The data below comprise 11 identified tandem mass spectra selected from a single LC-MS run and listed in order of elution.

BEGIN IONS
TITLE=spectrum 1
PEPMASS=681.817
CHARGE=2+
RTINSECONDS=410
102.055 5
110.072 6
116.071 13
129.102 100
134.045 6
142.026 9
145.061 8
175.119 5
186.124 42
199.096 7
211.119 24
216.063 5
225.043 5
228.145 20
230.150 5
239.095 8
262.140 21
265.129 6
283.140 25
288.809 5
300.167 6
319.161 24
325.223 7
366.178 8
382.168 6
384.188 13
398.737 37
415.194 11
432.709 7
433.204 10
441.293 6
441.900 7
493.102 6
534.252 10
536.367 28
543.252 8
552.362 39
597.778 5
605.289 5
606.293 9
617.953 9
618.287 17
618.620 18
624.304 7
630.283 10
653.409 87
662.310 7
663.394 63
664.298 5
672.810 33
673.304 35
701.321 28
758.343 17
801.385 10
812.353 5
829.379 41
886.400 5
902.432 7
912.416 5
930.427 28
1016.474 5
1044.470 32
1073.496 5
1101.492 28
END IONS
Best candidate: [Acetyl]-SERQSAGATNGKD
ID confidence: 0.99
Intensity explained: 38%
Bonds covered: 10 of 12
Source protein: Calmodulin regulator protein PCP4 (Pcp4, P63054)
Residues: 2-14
Species: Mus musculus
Ions assigned:
  829.379 b8
  673.304 precursor-NH3++
  672.810 precursor-H2O++
  1044.470 b10
  930.427 b9
  1101.492 b11
  701.321 b6
  319.161 y3
  262.140 y2
  758.343 b7
  415.194 b3
  630.283 b5
  534.252 y5
  801.385 a8
  433.204 y4
  606.293 b12-H2O++
  543.252 b4
  902.432 a9
  662.310 y7
  300.167 internal NGK
  134.045 y1
  102.055 a1
  912.416 b9-H2O
  812.353 b8-NH3
  1073.496 a11
  1016.474 a10
  605.289 y6

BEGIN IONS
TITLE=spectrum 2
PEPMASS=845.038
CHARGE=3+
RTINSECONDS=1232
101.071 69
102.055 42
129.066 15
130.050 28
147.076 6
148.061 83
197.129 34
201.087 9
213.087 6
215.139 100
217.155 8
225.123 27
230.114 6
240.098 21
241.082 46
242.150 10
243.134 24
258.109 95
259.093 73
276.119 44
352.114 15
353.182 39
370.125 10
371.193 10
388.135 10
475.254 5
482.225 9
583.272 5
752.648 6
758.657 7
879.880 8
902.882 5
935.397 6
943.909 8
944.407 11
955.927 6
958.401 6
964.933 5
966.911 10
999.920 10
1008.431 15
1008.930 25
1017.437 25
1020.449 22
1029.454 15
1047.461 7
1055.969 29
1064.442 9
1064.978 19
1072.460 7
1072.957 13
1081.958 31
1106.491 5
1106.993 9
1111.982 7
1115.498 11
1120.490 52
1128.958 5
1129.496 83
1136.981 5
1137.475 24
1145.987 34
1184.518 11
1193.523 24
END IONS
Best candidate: ELQETQQERENEREEEAEQE
ID confidence: 0.99
Intensity explained: 80%
Bonds covered: 10 of 19
Source protein: Neurosecretory protein VGF (Vgf, Q0VGU4)
Residues: 353-372
Species: Mus musculus
Ions assigned:
  215.139 a2
  258.109 y2-H2O
  148.061 y1
  1129.496 b18++
  259.093 y2-NH3
  101.071 Imm-Q
  1120.490 b18-H2O++
  276.119 y2
  102.055 a1
  353.182 b3-H2O
  1145.987 y18++
  1081.958 y17++
  1055.969 b17-H2O++
  130.050 y1-H2O
  225.123 b2-H2O
  1008.930 y16-NH3++
  1017.437 y16++
  1193.523 b19++
  243.134 b2
  1137.475 y18-NH3++
  1020.449 b16-H2O++
  1064.978 b17++
  1029.454 b16++
  1008.431 y16-H2O++
  1072.957 y17-H2O++
  1184.518 b19-H2O++
  388.135 y3-NH3
  371.193 b3
  242.150 internal LQ
  966.911 y15++
  201.087 internal EA
  482.225 b4-H2O
  955.927 b15-H2O++
  230.114 internal TQ
  958.401 y15-NH3++
  964.933 b15++
  1136.981 y18-H2O++
  583.272 b5-H2O
  902.882 y14++

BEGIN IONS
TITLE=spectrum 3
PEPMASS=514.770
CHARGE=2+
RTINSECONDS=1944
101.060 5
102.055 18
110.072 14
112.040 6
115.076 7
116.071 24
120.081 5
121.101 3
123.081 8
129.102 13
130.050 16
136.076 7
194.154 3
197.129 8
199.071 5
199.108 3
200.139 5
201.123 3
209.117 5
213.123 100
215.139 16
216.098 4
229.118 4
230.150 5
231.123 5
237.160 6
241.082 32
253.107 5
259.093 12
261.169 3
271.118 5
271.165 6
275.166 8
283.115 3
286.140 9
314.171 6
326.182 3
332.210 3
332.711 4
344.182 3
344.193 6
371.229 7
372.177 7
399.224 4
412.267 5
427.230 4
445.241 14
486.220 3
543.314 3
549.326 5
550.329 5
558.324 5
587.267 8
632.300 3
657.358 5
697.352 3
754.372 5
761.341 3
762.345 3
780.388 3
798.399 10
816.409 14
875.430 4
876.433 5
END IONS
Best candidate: [Acetyl]-SELNTKTPP
ID confidence: 0.99
Intensity explained: 56%
Bonds covered: 8 of 8
Source protein: Purkinje cell protein 4-like protein 1 (Pcp4l1, Q6W8Q3)
Residues: 2-10
Species: Mus musculus
Ions assigned:
  213.123 y2
  241.082 b2-H2O
  116.071 y1
  102.055 a1
  130.050 b1
  445.241 internal NTKT
  816.409 b7
  259.093 b2
  798.399 b7-H2O
  587.267 b5
  372.177 b3
  344.193 internal NTK
  314.171 y3
  230.150 internal TK
  657.358 y6
  216.098 internal NT
  486.220 b4
  543.314 y5
  344.182 a3
  199.108 internal TP
  697.352 b6-H2O
  326.182 internal NTK-H2O

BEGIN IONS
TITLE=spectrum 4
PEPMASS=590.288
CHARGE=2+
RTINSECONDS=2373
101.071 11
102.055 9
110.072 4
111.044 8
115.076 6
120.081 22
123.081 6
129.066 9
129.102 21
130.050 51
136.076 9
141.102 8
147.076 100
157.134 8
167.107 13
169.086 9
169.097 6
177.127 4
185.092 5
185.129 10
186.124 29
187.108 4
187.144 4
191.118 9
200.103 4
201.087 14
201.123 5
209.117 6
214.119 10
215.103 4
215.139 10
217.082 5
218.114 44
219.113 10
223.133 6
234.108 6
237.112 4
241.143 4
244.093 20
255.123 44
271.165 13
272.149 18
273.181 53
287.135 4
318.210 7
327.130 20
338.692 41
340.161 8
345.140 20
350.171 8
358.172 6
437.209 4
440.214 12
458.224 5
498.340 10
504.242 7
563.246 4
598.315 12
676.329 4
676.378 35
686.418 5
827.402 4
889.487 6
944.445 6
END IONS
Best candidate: FATDQLGTGAAQ
ID confidence: 0.90
Intensity explained: 39%
Bonds covered: 5 of 11
Source protein: Synaptogyrin-3 (Syngr3, Q8R191)
Residues: 180-191
Species: Mus musculus
Ions assigned:
  147.076 y1
  130.050 y1-NH3
  218.114 y2
  120.081 Imm-F
  327.130 internal TDQ-H2O
  345.140 internal TDQ
  201.087 y2-NH3
  101.071 Imm-Q
  219.113 b2
  129.066 y1-H2O
  191.118 a2
  504.242 y6
  944.445 b10-H2O
  458.224 internal TDQL
  676.329 b6
  287.135 internal GTGA
  200.103 y2-H2O
  563.246 b5

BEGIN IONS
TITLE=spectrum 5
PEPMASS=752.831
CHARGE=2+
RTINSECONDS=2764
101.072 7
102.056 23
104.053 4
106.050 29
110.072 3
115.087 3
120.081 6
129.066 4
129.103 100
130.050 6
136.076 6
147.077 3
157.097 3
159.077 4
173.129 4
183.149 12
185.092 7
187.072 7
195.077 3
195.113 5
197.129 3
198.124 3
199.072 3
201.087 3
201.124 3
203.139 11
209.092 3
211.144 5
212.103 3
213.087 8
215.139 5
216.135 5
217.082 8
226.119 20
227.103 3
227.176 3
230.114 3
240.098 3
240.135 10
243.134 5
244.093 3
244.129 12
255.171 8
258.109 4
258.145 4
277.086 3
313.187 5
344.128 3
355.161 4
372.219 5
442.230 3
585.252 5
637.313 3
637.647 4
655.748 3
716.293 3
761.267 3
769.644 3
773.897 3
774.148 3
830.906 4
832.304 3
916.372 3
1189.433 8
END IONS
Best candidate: M[Oxidation]EPEEEANGGEILA
ID confidence: 0.90
Intensity explained: 14%
Bonds covered: 5 of 13
Source protein: Proenkephalin-A (Penk, P22005)
Residues: 120-133
Species: Mus musculus
Ions assigned:
  102.056 Imm-E
  203.139 y2
  213.087 b2-CH4SO
  1189.433 b11
  104.053 Imm-M
  277.086 b2
  761.267 b6
  832.304 b7

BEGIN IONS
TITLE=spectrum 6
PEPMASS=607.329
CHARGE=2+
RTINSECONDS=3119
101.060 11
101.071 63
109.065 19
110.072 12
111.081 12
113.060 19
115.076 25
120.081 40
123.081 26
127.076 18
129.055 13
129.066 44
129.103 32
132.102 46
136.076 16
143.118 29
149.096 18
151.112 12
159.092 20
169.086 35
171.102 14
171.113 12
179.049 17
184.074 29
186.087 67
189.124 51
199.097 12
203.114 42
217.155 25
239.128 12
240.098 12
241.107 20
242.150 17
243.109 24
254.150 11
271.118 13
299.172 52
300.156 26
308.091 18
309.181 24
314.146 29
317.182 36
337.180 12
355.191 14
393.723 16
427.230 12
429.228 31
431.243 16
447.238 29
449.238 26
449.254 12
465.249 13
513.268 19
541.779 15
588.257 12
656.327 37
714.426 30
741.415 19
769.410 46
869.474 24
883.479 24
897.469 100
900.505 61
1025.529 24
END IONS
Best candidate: AGGQWRLQQGL
ID confidence: 0.99
Intensity explained: 55%
Bonds covered: 9 of 10
Source protein: Large ribosomal subunit protein mL52 (Mrpl52, Q9D0Y8)
Residues: 22-32
Species: Mus musculus
Ions assigned:
  897.469 b8
  186.087 b3
  101.071 a2
  900.505 y7
  299.172 y3-H2O
  189.124 y2
  132.102 y1
  769.410 b7
  129.066 b2
  656.327 b6
  317.182 y3
  714.426 y6
  314.146 b4
  300.156 y3-NH3
  449.238 b8++
  1025.529 b9
  869.474 a8
  883.479 y7-NH3
  243.109 internal GGQ
  159.092 Imm-W
  741.415 a7
  513.268 b9++
  242.150 internal LQ
  541.779 b10++
  171.113 y2-H2O
  427.230 y4-H2O

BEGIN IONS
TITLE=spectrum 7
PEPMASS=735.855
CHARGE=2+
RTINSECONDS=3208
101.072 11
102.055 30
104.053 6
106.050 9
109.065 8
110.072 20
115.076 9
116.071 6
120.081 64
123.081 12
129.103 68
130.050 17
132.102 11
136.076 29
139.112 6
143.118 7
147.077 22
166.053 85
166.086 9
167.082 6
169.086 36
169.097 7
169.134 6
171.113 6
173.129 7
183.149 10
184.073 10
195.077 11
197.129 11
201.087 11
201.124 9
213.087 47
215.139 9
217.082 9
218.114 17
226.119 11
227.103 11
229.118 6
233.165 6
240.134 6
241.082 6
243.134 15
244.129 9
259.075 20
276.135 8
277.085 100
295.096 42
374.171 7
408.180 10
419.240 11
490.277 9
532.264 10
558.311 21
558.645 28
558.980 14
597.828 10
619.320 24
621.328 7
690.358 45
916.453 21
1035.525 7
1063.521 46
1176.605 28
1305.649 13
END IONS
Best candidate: APIHAEAPEFIEM[Oxidation]
ID confidence: 0.99
Intensity explained: 53%
Bonds covered: 9 of 12
Source protein: ATP synthase F(1) complex catalytic subunit beta, mitochondrial (Atp5f1b, P56480)
Residues: 164-176
Species: Mus musculus
Ions assigned:
  277.085 y2-H2O
  166.053 y1
  120.081 Imm-F
  1063.521 b10
  690.358 b7
  295.096 y2
  102.055 Imm-E
  1176.605 b11
  619.320 b6
  916.453 b9
  110.072 Imm-H
  243.134 internal IE
  1305.649 b12
  419.240 b4
  201.087 internal AE
  227.103 internal PE
  532.264 b10++
  408.180 y3
  490.277 b5
  215.139 internal IE-CO
  169.097 b2
  374.171 internal PEF
  1035.525 a10
  104.053 Imm-M

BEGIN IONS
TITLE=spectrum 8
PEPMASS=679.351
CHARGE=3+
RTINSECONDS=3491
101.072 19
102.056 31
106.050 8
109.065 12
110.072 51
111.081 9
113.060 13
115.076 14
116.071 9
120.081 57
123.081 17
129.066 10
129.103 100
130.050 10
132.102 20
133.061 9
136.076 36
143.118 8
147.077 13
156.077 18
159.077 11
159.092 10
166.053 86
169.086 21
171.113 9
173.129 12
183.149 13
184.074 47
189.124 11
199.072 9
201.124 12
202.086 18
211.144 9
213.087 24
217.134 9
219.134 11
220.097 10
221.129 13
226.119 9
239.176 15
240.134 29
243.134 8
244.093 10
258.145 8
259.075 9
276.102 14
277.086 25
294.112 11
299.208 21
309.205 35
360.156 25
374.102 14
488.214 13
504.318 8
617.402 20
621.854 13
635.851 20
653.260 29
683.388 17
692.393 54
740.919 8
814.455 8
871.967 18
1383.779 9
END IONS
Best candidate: EKQLEKMRNIIPFDQM[Oxidation]
ID confidence: 0.90
Intensity explained: 39%
Bonds covered: 7 of 15
Source protein: ATP synthase peripheral stalk subunit d, mitochondrial (Atp5pd, Q9DCX2)
Residues: 116-131
Species: Mus musculus
Ions assigned:
  166.053 y1
  120.081 Imm-F
  692.393 b11++
  102.056 a1
  240.134 b2-H2O
  653.260 y5
  277.086 y2-NH3
  360.156 internal PFD
  635.851 b10++
  101.072 Imm-Q
  871.967 b14++
  683.388 b11-H2O++
  276.102 y2-H2O
  488.214 internal PFDQ
  294.112 y2
  1383.779 b11
  814.455 b13++
  258.145 b2
  740.919 b12++

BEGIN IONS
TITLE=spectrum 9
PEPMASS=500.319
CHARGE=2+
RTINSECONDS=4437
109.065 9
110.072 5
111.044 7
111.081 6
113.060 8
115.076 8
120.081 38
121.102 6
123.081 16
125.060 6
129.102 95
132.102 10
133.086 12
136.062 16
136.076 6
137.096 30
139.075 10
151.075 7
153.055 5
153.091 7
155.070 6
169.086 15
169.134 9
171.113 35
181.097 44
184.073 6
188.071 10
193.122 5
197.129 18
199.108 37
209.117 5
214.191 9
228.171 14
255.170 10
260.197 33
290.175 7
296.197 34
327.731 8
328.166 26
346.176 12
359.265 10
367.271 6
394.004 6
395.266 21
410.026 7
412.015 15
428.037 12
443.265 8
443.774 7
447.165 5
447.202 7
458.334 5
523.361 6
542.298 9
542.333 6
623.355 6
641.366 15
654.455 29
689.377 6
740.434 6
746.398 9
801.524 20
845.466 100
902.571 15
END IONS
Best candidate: PTFPVVVKI
ID confidence: 0.99
Intensity explained: 43%
Bonds covered: 7 of 8
Source protein: Synapsin-2 (Syn2, Q64332)
Residues: 263-271
Species: Mus musculus
Ions assigned:
  181.097 b2-H2O
  120.081 Imm-F
  199.108 b2
  171.113 a2
  296.197 internal PVV
  260.197 y2
  654.455 y6
  328.166 b3-H2O
  395.266 internal PVVV
  801.524 y7
  902.571 y8
  641.366 b6
  346.176 b3
  132.102 y1
  359.265 y3
  542.298 b5
  443.265 internal FPVV
  327.731 y6++
  523.361 internal PVVVK
  740.434 b7
  623.355 b6-H2O
  458.334 y4

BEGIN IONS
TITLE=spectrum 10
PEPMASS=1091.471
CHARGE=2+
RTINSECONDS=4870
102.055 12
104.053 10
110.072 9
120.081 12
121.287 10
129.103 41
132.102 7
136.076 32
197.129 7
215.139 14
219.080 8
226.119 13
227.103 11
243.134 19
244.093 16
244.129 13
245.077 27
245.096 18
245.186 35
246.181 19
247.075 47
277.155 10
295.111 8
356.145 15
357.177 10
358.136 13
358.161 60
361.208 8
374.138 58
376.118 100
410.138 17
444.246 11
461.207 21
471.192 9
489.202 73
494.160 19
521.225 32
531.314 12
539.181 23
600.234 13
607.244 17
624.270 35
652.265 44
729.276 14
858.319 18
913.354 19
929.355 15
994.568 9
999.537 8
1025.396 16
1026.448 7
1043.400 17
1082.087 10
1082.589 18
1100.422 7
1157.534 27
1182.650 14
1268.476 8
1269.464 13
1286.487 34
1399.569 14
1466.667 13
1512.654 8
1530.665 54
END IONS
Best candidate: MDELYPM[Oxidation]EPEEEANGGEIL
ID confidence: 0.90
Intensity explained: 59%
Bonds covered: 7 of 18
Source protein: Proenkephalin-A (Penk, P22005)
Residues: 114-132
Species: Mus musculus
Ions assigned:
  376.118 b3
  489.202 b4
  358.161 internal DEL
  374.138 internal PM[Oxidation]E
  1530.665 y14
  247.075 b2
  652.265 b5
  245.186 y2
  624.270 a5
  521.225 internal DELY
  136.076 Imm-Y
  1157.534 y11
  461.207 a4
  244.093 internal GGE
  1025.396 b8
  356.145 internal EPE
  729.276 internal PM[Oxidation]EPEE
  600.234 internal PM[Oxidation]EPE
  358.136 internal NGGE
  1466.667 y14-CH4SO
  102.055 Imm-E
  357.177 internal GGEI
  104.053 Imm-M
  471.192 b4-H2O
  219.080 a2
  1512.654 y14-H2O
  132.102 y1
Likely interfering peptide: RPTLNELGISTPEELGLDKV (2+), giving y2 246.181, y3 361.208, y5 531.314, b9 994.568, y9 999.537, b11 1182.650

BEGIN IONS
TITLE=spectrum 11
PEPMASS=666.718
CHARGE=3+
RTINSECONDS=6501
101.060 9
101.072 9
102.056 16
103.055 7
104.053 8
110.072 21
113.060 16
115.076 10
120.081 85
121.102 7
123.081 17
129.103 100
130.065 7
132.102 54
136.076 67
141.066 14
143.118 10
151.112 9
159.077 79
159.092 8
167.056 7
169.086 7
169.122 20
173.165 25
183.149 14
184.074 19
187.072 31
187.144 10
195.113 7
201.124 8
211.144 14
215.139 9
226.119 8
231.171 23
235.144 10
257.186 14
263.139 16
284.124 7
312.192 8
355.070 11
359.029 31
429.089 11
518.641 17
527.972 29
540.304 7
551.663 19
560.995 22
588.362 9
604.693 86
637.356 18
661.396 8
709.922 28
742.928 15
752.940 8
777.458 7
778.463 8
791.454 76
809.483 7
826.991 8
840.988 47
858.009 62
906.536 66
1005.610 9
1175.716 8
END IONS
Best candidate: DAPPLTLDGIKDRVLYVL
ID confidence: 0.90
Intensity explained: 38%
Bonds covered: 8 of 17
Source protein: Acyl carrier protein, mitochondrial (Ndufab1, Q9CR21)
Residues: 70-87
Species: Mus musculus
Ions assigned:
  604.693 y16+++
  159.077 a2
  136.076 Imm-Y
  906.536 y16++
  858.009 y15++
  132.102 y1
  187.072 b2
  231.171 y2
  637.356 y11-NH3++
  588.362 y10++
  1005.610 y8
  312.192 internal PLT
  752.940 y13++
  1175.716 y10
  540.304 internal PLTLD
  809.483 y14++
  284.124 b3

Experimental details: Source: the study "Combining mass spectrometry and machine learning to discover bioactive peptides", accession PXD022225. Sample organism: Mus musculus. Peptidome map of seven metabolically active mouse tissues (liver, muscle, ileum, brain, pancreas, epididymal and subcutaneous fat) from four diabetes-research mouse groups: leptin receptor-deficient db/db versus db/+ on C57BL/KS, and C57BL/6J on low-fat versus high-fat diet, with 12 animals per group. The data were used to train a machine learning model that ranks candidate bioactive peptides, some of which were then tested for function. Sample conditions: material: brain; strain: C57BL/KS; genotype: Lepr db/+; health: lean control; time: age 15 weeks. The peptides were analyzed without enzymatic digestion. The technique used to fragment the peptides was HCD.